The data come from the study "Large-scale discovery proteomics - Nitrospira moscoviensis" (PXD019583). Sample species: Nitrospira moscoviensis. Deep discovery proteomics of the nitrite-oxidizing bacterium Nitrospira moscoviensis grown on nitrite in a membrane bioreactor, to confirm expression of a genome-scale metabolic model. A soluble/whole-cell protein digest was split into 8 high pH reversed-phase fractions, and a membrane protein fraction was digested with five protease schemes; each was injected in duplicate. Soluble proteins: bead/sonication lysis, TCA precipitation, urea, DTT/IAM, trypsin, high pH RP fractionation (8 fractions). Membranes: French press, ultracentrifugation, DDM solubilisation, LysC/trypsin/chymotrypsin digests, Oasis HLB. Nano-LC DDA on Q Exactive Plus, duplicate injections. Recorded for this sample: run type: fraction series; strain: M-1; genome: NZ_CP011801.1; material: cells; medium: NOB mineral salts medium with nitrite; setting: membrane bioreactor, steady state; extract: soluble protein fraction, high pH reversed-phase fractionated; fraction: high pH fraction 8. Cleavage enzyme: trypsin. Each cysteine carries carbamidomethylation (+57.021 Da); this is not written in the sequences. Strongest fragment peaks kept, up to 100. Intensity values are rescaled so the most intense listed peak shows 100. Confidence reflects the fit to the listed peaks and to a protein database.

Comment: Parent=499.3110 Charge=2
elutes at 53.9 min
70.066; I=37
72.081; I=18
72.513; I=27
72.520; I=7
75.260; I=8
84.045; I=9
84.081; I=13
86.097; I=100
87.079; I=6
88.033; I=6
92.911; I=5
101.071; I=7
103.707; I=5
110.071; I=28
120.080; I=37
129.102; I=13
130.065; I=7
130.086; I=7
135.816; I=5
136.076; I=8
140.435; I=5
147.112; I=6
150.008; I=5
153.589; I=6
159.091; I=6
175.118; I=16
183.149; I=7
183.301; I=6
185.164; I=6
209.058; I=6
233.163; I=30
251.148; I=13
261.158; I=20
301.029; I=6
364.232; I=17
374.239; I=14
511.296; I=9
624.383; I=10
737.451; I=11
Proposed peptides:
1) IFLLHLGGK - confident, 99%
Modifications: none
Elemental formula: C49H80N12O10
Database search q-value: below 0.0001
Source protein: Malate dehydrogenase (Oxaloacetate-decarboxylating) (maeA, A0A0K2GC35)
Stretches of unproven order: I1-F2, L6-G8
Peak assignments:
mz,ion
84.081,immonium K-17
86.097,immonium L/I
110.071,immonium H
120.080,immonium F
129.102,y1-18
130.086,y1-17
147.112,y1
233.163,a2
251.148,int. LH
261.158,b2
364.232,int. LLH
374.239,b3
511.296,y5
624.383,b5